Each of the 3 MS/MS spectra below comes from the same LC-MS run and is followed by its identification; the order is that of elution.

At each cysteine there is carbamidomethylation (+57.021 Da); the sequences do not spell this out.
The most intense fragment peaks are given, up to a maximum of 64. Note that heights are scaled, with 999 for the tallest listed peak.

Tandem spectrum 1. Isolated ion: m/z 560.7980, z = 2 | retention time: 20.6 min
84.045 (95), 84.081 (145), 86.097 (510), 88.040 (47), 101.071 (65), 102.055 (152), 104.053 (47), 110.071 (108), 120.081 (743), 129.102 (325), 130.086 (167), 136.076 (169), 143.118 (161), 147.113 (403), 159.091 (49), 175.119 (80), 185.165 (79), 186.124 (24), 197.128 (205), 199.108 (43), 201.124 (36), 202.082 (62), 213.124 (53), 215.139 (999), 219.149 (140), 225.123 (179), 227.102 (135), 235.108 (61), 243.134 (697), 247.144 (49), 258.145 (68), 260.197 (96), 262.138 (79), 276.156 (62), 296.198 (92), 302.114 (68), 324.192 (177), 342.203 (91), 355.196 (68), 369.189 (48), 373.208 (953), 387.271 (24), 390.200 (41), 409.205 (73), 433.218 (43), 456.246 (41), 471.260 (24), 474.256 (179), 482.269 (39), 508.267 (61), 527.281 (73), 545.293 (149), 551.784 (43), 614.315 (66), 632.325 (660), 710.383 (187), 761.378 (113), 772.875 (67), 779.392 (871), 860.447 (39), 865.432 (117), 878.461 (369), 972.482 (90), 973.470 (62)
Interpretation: ELVFSATPEK, probability 0.99
Theoretical neutral mass: 1119.5812 Da
Matched intensity: 79%
Precursor neutral mass: 1119.581 Da
Order taken from the database: E1-L2
Ions assigned: {"147.113": "y1", "276.156": "y2", "373.208": "y3", "474.256": "y4", "545.293": "y5", "632.325": "y6", "779.392": "y7", "390.200": "y7++", "878.461": "y8", "243.134": "b2", "342.203": "b3", "129.102": "y1-H2O", "130.086": "y1-NH3", "258.145": "y2-H2O", "355.196": "y3-H2O", "456.246": "y4-H2O", "527.281": "y5-H2O", "614.315": "y6-H2O", "761.378": "y7-H2O", "860.447": "y8-H2O", "225.123": "b2-H2O", "324.192": "b3-H2O", "471.260": "b4-H2O", "102.055": "a1", "215.139": "a2", "199.108": "int. TP", "219.149": "int. VF-CO", "227.102": "int. PE", "235.108": "int. FS", "247.144": "int. VF", "84.045": "imm. E-H2O", "84.081": "imm. K-NH3", "86.097": "imm. L/I", "120.081": "imm. F"}

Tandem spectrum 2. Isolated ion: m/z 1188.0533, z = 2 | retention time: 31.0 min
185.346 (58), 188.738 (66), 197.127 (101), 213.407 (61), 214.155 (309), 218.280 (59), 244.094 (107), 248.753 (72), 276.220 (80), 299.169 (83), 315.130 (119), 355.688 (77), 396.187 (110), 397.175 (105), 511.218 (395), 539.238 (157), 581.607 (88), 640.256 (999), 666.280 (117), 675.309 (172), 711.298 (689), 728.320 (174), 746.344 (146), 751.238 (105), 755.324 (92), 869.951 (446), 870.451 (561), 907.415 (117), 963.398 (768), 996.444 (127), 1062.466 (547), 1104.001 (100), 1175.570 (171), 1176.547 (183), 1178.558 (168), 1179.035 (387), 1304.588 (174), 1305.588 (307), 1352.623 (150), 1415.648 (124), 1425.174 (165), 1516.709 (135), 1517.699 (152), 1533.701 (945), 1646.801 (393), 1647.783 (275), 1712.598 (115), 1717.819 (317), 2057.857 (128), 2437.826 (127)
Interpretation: QLGDNEAITQEIVGCAHLENY as its M+1 isotope, probability 0.90
Theoretical neutral mass: 2373.0907 Da
Matched intensity: 59%
Precursor neutral mass: 2374.092 Da (M+1 peak)
Order taken from the database: Q1-G3, D4-E6, T9-Q10, E11-I12, G14-C15, H17-Y21
Ions assigned: {"675.309": "y5", "746.344": "y6", "963.398": "y8", "1062.466": "y9", "1304.588": "y11", "1533.701": "y13", "1717.819": "y15", "299.169": "b3", "728.320": "b7", "396.187": "b4-H2O", "397.175": "b4-NH3", "511.218": "b5-NH3", "640.256": "b6-NH3", "711.298": "b7-NH3", "214.155": "a2", "1179.035": "parent-NH3++", "244.094": "int. NE", "315.130": "int. NEA", "1305.588": "y11 13C"}

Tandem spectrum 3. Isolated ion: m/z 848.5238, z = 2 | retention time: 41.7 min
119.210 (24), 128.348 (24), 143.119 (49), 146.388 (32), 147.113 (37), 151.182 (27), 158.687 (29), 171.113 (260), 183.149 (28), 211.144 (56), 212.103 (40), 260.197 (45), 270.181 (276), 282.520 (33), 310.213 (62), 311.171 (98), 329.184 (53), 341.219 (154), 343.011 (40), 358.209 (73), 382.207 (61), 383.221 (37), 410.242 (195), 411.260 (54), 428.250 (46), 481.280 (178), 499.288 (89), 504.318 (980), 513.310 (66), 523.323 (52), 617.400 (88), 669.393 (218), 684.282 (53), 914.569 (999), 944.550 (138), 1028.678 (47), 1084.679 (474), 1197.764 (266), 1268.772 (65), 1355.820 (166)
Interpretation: AVVASALGIPSLLPFLK, probability 0.99
Theoretical neutral mass: 1695.0335 Da
Matched intensity: 82%
Precursor neutral mass: 1695.033 Da
Order taken from the database: A1-V2, P10-L12, P14-F15
Ions assigned: {"147.113": "y1", "260.197": "y2", "504.318": "y4", "617.400": "y5", "914.569": "y8", "1084.679": "y10", "1197.764": "y11", "1355.820": "y13", "171.113": "b2", "270.181": "b3", "341.219": "b4", "428.250": "b5", "499.288": "b6", "669.393": "b8", "410.242": "b5-H2O", "481.280": "b6-H2O", "143.119": "a2", "183.149": "int. IP-CO", "211.144": "int. IP", "329.184": "int. VASA", "411.260": "int. IPSL"}

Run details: The sample was taken from Homo sapiens. Conditions of this sample: run type: fraction series; strain: Hep3B; material: cells; health: hepatocellular carcinoma; method: Q Exactive, data-dependent LC-MS/MS; fraction: fraction 24. Fragmentation technique: HCD.